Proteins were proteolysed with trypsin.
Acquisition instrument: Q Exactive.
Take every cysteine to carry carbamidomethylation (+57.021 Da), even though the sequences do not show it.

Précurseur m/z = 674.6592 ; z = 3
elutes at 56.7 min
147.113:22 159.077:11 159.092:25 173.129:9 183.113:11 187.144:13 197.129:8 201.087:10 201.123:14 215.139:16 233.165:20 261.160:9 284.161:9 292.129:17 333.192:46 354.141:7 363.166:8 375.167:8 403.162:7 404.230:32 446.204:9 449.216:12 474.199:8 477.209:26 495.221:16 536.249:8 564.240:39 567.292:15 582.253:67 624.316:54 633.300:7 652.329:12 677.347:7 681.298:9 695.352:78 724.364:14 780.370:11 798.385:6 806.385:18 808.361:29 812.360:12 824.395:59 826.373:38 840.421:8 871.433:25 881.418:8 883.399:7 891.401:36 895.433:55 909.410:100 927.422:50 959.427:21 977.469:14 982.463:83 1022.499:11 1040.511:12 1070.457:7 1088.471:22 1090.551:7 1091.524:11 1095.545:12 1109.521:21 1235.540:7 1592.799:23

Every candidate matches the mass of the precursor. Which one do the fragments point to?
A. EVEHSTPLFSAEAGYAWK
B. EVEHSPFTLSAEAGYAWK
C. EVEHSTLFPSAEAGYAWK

B fits best. Matched b and y ions stand at 12 for A, 15 for B and 12 for C.

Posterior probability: 0.99
Assignments:
909.410 b8-H2O
982.463 y9
695.352 y6
582.253 b5
824.395 y7
895.433 y8
624.316 y5
927.422 b8
333.192 y2
564.240 b5-H2O
826.373 b7
404.230 y3
808.361 b7-H2O
477.209 b4-H2O
159.092 immonium W
147.113 y1
1109.521 b10-H2O
806.385 y7-H2O
292.129 internal AGY
495.221 b4
215.139 internal TL
567.292 y4
201.123 a2
187.144 internal TL-CO
1040.511 b9
1095.545 y10
1022.499 b9-H2O
159.077 internal SA
201.087 internal AE
197.129 internal TL-H2O
363.166 internal AGYA
354.141 internal EHS